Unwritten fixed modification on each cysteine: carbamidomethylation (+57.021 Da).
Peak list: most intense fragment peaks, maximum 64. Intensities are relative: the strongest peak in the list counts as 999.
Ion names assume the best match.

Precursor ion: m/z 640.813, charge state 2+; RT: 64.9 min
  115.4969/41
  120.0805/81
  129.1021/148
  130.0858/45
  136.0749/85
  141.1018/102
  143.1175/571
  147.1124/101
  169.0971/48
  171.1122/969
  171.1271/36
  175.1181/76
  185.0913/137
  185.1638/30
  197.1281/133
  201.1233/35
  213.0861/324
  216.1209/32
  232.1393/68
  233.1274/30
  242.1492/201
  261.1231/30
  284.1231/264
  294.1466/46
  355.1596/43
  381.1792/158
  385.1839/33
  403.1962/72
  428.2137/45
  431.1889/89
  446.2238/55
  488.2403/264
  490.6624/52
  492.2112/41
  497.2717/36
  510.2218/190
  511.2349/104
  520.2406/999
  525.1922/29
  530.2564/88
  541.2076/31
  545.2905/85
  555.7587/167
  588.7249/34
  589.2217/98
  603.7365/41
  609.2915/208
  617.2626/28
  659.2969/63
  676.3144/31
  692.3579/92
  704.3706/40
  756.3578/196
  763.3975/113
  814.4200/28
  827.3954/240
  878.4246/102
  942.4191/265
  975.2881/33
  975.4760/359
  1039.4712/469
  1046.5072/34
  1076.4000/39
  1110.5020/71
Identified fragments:
m/z 520.2406: y9++
m/z 171.1122: b2
m/z 143.1175: a2
m/z 1039.4712: y9
m/z 975.4760: y9-CH4SO
m/z 213.0861: internal PD
m/z 942.4191: y8
m/z 488.2403: y9-CH4SO++
m/z 284.1231: internal APD
m/z 827.3954: y7
m/z 609.2915: y5
m/z 242.1492: b3
m/z 756.3578: y6
m/z 510.2218: y4
m/z 555.7587: y10++
m/z 381.1792: y3
m/z 129.1021: y1-H2O
m/z 185.0913: internal PD-CO
m/z 763.3975: y7-CH4SO
m/z 511.2349: y9-H2O++
m/z 878.4246: y8-CH4SO
m/z 141.1018: internal AP-CO
m/z 147.1124: y1
m/z 692.3579: y6-CH4SO
m/z 431.1889: internal PDAF
m/z 530.2564: internal PDAFV
m/z 545.2905: y5-CH4SO
m/z 120.0805: immonium F
m/z 1110.5020: y10
m/z 659.2969: internal PDAFVE
m/z 446.2238: y4-CH4SO
m/z 169.0971: internal AP
m/z 294.1466: y2
m/z 130.0858: y1-NH3
m/z 355.1596: internal APDA
m/z 492.2112: y4-H2O
m/z 1046.5072: y10-CH4SO
First choice: GLAPDAFVESM[Oxidation]K (0.99)
Modified residues: oxidation on M11 | Calculated mass: 1279.6118 Da | Intensity explained: 86% | Cleavages seen: 10 of 11 | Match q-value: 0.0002 | Observed mass: 1279.611 Da | Order not fixed by the main ion series: G1-L2

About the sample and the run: Sample from Marchantia polymorpha. Sample conditions: run type: fraction series; material: thallus with rhizoids; pooled conditions: Tak-1, Tak-2, Mpfer-1, Mpmri-1; extract: strong cation exchange fractionation; fraction: SCX fraction 6. The protease here was trypsin. Precursors were fragmented using HCD; instrument: Q Exactive Plus.